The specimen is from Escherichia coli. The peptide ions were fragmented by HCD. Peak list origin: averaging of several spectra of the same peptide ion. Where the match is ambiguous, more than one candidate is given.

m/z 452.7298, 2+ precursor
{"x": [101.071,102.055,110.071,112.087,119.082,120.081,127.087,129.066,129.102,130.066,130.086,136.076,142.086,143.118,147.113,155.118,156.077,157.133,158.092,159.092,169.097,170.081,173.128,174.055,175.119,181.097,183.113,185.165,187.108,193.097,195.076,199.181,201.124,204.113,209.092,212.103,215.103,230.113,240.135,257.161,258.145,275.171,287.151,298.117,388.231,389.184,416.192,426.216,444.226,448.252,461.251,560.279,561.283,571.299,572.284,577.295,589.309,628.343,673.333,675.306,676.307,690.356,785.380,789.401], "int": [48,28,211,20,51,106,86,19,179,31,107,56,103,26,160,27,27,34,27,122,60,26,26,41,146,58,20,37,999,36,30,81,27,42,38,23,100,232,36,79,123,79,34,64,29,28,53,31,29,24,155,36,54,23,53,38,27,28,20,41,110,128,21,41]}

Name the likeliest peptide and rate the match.
* DVTQWQK (prob. 99%)

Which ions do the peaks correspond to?
101.071 = imm. Q; 129.102 = y1-H2O; 130.086 = y1-NH3; 147.113 = y1; 159.092 = imm. W; 173.128 = int. VT-CO; 183.113 = int. VT-H2O; 187.108 = a2; 201.124 = int. VT; 212.103 = int. TQ-H2O; 215.103 = b2; 230.113 = int. TQ; 257.161 = y2-H2O; 258.145 = y2-NH3; 275.171 = y2; 416.192 = int. TQW; 461.251 = y3; 571.299 = y4-H2O; 572.284 = y4-NH3; 589.309 = y4; 673.333 = y5-NH3; 690.356 = y5

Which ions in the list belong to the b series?
b2.

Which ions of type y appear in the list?
y1, y2, y3, y4 and y5.